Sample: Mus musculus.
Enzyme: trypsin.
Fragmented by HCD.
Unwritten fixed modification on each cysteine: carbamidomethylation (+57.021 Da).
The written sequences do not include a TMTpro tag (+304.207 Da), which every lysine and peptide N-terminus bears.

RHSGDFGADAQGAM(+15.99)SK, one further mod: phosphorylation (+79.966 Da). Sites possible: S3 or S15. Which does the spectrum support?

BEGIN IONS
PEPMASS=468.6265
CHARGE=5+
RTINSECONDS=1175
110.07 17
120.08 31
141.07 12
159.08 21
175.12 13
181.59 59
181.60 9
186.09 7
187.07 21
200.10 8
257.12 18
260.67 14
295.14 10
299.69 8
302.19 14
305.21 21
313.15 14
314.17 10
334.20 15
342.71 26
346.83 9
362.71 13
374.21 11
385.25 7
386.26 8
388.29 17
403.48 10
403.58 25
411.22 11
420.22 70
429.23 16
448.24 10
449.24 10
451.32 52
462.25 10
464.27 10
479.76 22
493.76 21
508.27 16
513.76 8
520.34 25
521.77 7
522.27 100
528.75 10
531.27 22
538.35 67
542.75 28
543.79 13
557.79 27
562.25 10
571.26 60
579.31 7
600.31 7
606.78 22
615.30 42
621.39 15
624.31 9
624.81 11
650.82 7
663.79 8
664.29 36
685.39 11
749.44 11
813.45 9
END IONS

When tested against y2 at 538.35, b7++ at 571.26 and b9++ at 664.29, the placement at S3 holds and the placement at S15 does not. Site: S3. Peptide: RHS(+79.97)GDFGADAQGAM(+15.99)SK.

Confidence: very strong
Annotation: immonium H (110.07) | immonium F (120.08) | AD-CO internal (159.08) | QG internal (186.09) | AD internal (187.07) | AQ internal (200.10) | AQG internal (257.12) | y2-H2O++ (260.67) | b2++ (299.69) | intact tag (305.21) | b5+++ (313.15) | b3-H3PO4++ (334.20) | b4-H3PO4++ (362.71) | b5-H3PO4++ (420.22) | y1 (451.32) | y6-H2O++ (462.25) | b6-H3PO4++ (493.76) | y2-H2O (520.34) | b7-H3PO4++ (522.27) | y2 (538.35) | b6++ (542.75) | b8-H3PO4++ (557.79) | b7-H2O++ (562.25) | b7++ (571.26) | b8++ (606.78) | b9-H3PO4++ (615.30) | y3-CH4SO (621.39) | b10-H3PO4++ (650.82) | b9++ (664.29) | y3 (685.39) | y5-CH4SO (749.44) | y5 (813.45)